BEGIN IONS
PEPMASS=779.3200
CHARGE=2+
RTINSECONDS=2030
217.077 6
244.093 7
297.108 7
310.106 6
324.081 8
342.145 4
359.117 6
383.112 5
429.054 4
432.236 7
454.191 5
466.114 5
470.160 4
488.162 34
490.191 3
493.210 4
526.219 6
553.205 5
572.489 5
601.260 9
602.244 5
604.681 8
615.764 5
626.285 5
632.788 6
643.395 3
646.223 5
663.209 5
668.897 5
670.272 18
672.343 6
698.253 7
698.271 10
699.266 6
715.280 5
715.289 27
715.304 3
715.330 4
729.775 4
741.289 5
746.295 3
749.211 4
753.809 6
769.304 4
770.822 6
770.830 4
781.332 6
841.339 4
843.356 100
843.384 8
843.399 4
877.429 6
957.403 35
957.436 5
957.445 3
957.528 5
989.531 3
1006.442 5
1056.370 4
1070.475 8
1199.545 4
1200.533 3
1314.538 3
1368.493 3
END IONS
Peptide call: DQDELNPY[Phospho]AAWR (prob. 99%)
Modifications: phosphorylation on Y8
Chemical formula: C65H93N18O25P
Theoretical neutral mass: 1556.6297 Da
Error: -2.7 ppm
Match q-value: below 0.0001
From protein: Mitochondrial import inner membrane translocase subunit TIM44 (TIMM44, O43615)
Protein's organism: Homo sapiens
Measured neutral mass: 1556.625 Da
Matched peaks:
244.093  b2
359.117  b3
432.236  y3
470.160  b4-H2O
488.162  b4
698.271  b6-NH3
715.289  b6
746.295  y5
770.822  precursor-NH3++
843.356  y6
957.403  y7
1070.475  y8
1199.545  y9
1314.538  y10

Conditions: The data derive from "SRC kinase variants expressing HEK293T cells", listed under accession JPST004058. Source organism: Homo sapiens. Experimental condition: strain: HEK293T; material: cell lysate; extract: TiO2 phosphopeptide enrichment. The digestion used trypsin.